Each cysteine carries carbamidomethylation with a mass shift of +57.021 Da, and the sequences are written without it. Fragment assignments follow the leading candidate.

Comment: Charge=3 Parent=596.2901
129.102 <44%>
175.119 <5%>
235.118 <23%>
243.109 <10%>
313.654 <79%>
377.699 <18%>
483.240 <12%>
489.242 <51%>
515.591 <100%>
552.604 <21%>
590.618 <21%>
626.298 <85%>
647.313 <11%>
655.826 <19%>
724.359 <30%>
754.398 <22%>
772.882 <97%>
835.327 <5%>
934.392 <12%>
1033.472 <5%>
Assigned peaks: 175.119 -> y1; 235.118 -> int. PH; 243.109 -> b3; 313.654 -> y5^2; 377.699 -> y6^2; 489.242 -> y4; 515.591 -> y13^3; 590.618 -> p-NH3^3; 626.298 -> y5; 647.313 -> y11-NH3^2; 655.826 -> y11^2; 724.359 -> y12^2; 754.398 -> y6; 772.882 -> y13^2; 835.327 -> b8; 1033.472 -> b10
Ranking:
* GGQPHQDDVVKHGQER, 99%
PTMs: none
Elemental formula: C73H115N27O26
Mass error: -1.2 ppm
Share of listed intensity explained: 87%
Protein: Uncharacterized protein (PP_3699, Q88GM2)
Residues: 415-430
Precursor neutral mass: 1785.848 Da
Order taken from the database: G1-Q3, Q6-D8, G13-E15

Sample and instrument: Sample source (organism): Pseudomonas putida KT2440. The sample: strain: PaW85 (KT2440 isogenic); material: whole cells; genotype: truA deletion; medium: M9 glucose + casamino acids; time: mid-log phase. Proteins were subjected to digestion with trypsin. Acquired on LTQ Orbitrap XL.